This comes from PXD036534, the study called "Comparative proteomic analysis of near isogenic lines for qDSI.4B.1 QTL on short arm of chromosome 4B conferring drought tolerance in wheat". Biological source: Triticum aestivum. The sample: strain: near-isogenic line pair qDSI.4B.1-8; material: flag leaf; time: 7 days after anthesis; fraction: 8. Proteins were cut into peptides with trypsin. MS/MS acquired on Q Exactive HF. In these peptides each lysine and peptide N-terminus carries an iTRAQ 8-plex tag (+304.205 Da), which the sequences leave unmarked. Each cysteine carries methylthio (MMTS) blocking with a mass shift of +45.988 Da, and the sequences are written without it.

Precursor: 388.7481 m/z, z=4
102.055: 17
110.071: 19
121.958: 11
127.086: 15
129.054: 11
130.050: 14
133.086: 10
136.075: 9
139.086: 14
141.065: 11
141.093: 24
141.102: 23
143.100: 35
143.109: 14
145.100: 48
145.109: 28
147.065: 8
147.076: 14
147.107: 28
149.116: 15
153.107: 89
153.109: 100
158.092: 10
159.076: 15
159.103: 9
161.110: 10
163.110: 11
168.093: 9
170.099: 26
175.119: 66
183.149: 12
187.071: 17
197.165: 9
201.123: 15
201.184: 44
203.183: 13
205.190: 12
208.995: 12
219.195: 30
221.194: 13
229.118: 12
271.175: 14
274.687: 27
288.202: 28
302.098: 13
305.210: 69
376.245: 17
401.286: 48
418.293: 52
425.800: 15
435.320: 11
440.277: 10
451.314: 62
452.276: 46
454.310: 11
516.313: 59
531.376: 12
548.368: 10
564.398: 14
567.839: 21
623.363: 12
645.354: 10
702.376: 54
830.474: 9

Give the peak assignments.
102.055 (immonium E); 158.092 (y1-NH3); 175.119 (y1); 271.175 (y2-NH3); 288.202 (y2); 302.098 (internal GED); 305.210 (cleaved tag); 401.286 (y3); 418.293 (b1); 425.800 (b2²⁺); 454.310 (b3²⁺); 516.313 (y4); 567.839 (y7²⁺); 645.354 (y5); 702.376 (y6)

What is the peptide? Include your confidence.
1. LKGEDLIR [99%]

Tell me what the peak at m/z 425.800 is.
Peak m/z 425.800 -> b2²⁺: the first 2 residues (LK), charge 2+.